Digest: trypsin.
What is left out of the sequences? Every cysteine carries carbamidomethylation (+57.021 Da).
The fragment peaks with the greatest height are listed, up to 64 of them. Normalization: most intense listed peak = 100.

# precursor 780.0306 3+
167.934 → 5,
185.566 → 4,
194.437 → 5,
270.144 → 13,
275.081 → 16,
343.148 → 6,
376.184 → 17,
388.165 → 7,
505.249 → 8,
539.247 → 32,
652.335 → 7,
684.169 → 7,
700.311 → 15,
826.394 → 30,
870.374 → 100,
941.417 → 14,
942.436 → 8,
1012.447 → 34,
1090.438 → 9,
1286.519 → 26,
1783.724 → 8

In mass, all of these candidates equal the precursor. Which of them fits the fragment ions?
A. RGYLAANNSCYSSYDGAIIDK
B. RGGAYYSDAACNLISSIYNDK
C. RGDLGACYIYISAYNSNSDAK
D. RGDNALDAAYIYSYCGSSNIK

B, namely RGGAYYSDAACNLISSIYNDK. b and y ions matched in the spectrum: 0 for A, 10 for B, 0 for C and 0 for D.

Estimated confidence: secure, 99%
Assignments: y_3 (376.184); y_4 (539.247); y_5 (652.335); y_7 (826.394); b_5 (505.249); b_8 (870.374); b_9 (941.417); b_10 (1012.447); b_12 (1286.519); b_13²⁺ (700.311); internal CN (275.081); internal CNL (388.165)